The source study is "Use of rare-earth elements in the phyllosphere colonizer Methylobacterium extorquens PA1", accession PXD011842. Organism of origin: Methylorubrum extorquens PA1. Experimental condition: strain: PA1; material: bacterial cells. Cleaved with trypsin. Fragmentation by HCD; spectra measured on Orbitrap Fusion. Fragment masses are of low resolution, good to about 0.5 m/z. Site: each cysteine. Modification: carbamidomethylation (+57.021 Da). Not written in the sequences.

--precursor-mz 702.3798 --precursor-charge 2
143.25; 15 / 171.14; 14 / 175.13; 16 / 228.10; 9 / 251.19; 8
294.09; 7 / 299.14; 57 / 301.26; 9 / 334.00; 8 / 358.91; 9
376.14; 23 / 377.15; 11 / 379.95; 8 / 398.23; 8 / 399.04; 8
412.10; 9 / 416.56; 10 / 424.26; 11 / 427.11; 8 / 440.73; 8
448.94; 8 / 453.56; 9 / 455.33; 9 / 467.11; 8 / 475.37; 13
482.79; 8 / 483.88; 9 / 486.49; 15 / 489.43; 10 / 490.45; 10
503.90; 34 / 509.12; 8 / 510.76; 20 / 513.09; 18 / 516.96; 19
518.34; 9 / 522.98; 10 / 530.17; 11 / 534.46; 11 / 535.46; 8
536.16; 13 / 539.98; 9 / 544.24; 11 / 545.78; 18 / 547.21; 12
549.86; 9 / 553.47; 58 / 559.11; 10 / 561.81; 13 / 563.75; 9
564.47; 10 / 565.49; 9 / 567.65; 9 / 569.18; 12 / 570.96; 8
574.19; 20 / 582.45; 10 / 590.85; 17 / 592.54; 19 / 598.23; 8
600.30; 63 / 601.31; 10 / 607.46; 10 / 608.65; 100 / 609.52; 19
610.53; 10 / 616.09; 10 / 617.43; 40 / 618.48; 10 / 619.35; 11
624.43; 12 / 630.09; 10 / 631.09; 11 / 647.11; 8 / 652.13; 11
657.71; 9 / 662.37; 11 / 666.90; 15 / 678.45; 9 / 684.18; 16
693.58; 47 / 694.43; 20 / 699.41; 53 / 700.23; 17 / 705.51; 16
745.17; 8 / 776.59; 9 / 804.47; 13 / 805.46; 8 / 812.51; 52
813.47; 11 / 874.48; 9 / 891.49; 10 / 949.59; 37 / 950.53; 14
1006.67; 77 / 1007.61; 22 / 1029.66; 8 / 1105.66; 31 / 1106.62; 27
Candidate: AVQVGHLVSHSNR
Conf.: 99%
Theoretical neutral mass: 1402.7429 Da
Intensity explained: 48%
Cleavages seen: 10 of 12
From protein: Large ribosomal subunit protein bL28 (rpmB, A9W6T5)
Measured neutral mass: 1402.745 Da
Peaks accounted for: 143.25 [a2] | 171.14 [b2] | 175.13 [y1] | 299.14 [b3] | 376.14 [y3] | 398.23 [b4] | 455.33 [b5] | 503.90 [y9^2] | 553.47 [y10^2] | 592.54 [b6] | 600.30 [y5] | 601.31 [y5 M+1] | 617.43 [y11^2] | 693.58 [prec-18^2] | 699.41 [y6] | 700.23 [y6 M+1] | 705.51 [b7] | 804.47 [b8] | 805.46 [b8 M+1] | 812.51 [y7] | 813.47 [y7 M+1] | 874.48 [b9-17] | 891.49 [b9] | 949.59 [y8] | 950.53 [y8 M+1] | 1006.67 [y9] | 1007.61 [y9 M+1] | 1105.66 [y10] | 1106.62 [y10 M+1]